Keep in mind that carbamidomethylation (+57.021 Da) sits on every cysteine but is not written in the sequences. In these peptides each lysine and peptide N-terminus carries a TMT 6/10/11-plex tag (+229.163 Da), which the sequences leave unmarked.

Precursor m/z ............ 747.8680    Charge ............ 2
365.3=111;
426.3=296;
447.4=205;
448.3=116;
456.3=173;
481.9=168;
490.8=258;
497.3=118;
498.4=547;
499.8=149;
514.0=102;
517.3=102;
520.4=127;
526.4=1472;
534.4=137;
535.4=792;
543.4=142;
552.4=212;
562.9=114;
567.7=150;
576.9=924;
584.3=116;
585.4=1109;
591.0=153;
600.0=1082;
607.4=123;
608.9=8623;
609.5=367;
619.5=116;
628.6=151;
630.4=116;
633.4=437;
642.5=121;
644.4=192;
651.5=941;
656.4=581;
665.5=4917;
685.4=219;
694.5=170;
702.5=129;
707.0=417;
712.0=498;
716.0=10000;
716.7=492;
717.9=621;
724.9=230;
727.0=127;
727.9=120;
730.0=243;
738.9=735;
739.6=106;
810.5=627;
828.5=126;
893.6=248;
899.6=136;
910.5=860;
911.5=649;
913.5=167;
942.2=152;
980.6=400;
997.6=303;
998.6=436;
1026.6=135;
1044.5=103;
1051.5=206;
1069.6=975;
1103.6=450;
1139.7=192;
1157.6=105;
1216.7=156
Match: MHSPQTSAM(ox)LF (confident, 99%)
Modifications: oxidation on M9
Chemical formula: C62[13C]4H104N15[15N]O19S2
Monoisotopic mass: 1493.7210 Da
Error: +0.3 ppm
Share of listed intensity explained: 52%
From protein: Alanine--tRNA ligase, cytoplasmic (AARS1, P49588)
Position in protein: 880-890
Species: Homo sapiens
Measured neutral mass: 1493.721 Da
Termini: one end was not made by the enzyme
Stretches of unproven order: M1-H2, P4-Q5
Interpreted peaks: y3 = 426.3; b2 = 498.4; b8-H2O++ = 526.4; b8++ = 535.4; b3 = 585.4; b9-H2O++ = 600.0; b9++ = 608.9; b10++ = 665.5; y6 = 685.4; p-H2O++ = 738.9; b5 = 810.5; y8 = 910.5; b6 = 911.5; y9 = 997.6; b7 = 998.6; b8-H2O = 1051.5; b8 = 1069.6

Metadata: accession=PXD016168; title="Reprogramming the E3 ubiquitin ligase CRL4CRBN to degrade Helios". The sample was obtained from Homo sapiens. Sample conditions: run type: fraction series; strain: Jurkat; material: cells; health: T-cell acute lymphoblastic leukemia cell line; time: 4 hours; tmt channels: vehicle (DMSO) x3, ALV1 1 µM, ALV2 1 µM; fraction: 21. Proteins were cut into peptides with trypsin. Instrument used: Orbitrap Fusion Lumos. Fragmentation used: CID. MS2 resolution: low (0.5 m/z tolerance).